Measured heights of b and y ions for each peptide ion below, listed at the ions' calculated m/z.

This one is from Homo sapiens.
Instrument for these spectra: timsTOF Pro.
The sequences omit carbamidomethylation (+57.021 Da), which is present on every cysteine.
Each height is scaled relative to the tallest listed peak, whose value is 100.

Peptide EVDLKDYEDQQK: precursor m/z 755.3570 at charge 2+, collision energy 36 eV
229.118 18% b2 | 275.171 18% y2 | 344.145 36% b3 | 403.230 16% y3 |
457.229 30% b4 | 518.257 15% y4 | 585.324 8% b5 | 647.299 21% y5 |
700.351 37% b6 | 810.363 34% y6 | 863.415 18% b7 | 925.390 100% y7 |
992.457 19% b8 | 1053.485 35% y8 | 1107.484 18% b9 | 1166.569 9% y9 |
1235.543 14% b10 | 1281.596 10% y10 | 1363.601 7% b11 | 1380.664 7% y11

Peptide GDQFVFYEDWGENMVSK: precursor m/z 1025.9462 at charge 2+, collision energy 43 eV
301.114 90% b3 | 448.183 47% b4 | 547.251 92% b5 | 578.297 90% y5 |
694.320 100% b6 | 707.339 27% y6 | 764.361 86% y7 | 857.383 42% b7 |
950.440 56% y8 | 986.425 37% b8 | 1065.467 36% y9 | 1101.452 26% b9 |
1194.510 45% y10 | 1287.532 26% b10 | 1357.573 93% y11 | 1504.641 38% y12 |
1603.710 30% y13

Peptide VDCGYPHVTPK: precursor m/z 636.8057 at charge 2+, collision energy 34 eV
345.213 100% y3 | 375.133 42% b3 | 432.155 20% b4 | 444.282 50% y4 |
581.341 27% y5 | 595.218 22% b5 | 678.393 74% y6 | 829.330 34% b7 |
841.457 57% y7 | 898.478 44% y8 | 928.398 35% b8 | 1029.446 27% b9 |
1058.509 20% y9 | 1173.536 26% y10

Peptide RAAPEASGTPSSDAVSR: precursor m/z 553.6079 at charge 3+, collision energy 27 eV
263.143 57% b5++ | 298.661 81% b6++ | 299.183 31% b3 | 361.219 35% y3 |
396.235 31% b4 | 409.704 58% y8++ | 432.257 45% y4 | 525.278 92% b5 |
532.254 79% y11++ | 547.283 38% y5 | 596.315 91% b6 | 634.315 34% y6 |
683.347 42% b7 | 721.348 81% y7 | 740.369 62% b8 | 818.400 100% y8 |
841.416 18% b9 | 919.448 23% y9 | 976.469 27% y10 | 1025.501 5% b11

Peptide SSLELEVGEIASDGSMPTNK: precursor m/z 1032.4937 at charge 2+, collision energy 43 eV
417.198 80% b4 | 459.256 78% y4 | 530.282 94% b5 | 590.297 74% y5 |
659.325 65% b6 | 677.329 58% y6 | 734.350 8% y7 | 758.393 88% b7 |
815.415 46% b8 | 849.377 45% y8 | 936.409 44% y9 | 944.457 18% b9 |
1007.446 100% y10 | 1057.541 88% b10 | 1120.530 96% y11 | 1128.578 51% b11 |
1249.573 71% y12 | 1306.594 56% y13

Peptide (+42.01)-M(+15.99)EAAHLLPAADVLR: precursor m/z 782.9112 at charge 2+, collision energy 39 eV
319.096 77% b2 | 390.133 97% b3 | 598.229 61% b5 | 711.313 81% b6 |
741.425 41% y7 | 824.397 41% b7 | 854.509 100% y8 | 967.594 71% y9 |
992.487 54% b9 | 1104.652 10% y10 | 1175.690 58% y11 | 1178.551 51% b11 |
1246.727 51% y12 | 1375.769 62% y13

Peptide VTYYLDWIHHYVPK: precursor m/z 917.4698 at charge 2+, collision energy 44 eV
244.166 100% y2 | 343.234 37% y3 | 506.297 56% y4 | 527.250 27% b4 |
643.356 25% y5 | 755.361 27% b6 | 780.415 31% y6 | 893.499 26% y7 |
941.440 29% b7 | 1054.524 31% b8 | 1191.583 52% b9 | 1194.605 35% y9 |
1307.690 36% y10 | 1590.774 33% b12

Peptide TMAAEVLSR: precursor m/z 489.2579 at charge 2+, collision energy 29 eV
304.133 16% b3 | 375.235 41% y3 | 474.303 82% y4 | 603.346 27% y5 |
674.383 23% y6 | 745.420 100% y7 | 876.461 11% y8

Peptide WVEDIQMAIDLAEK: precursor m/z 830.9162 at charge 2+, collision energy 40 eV
276.155 95% y2 | 347.193 77% y3 | 415.198 100% b3 | 460.277 76% y4 |
530.225 51% b4 | 643.309 70% b5 | 688.388 24% y6 | 759.425 87% y7 |
890.465 67% y8 | 1018.524 64% y9 | 1201.556 45% b10 | 1246.635 37% y11 |
1375.677 54% y12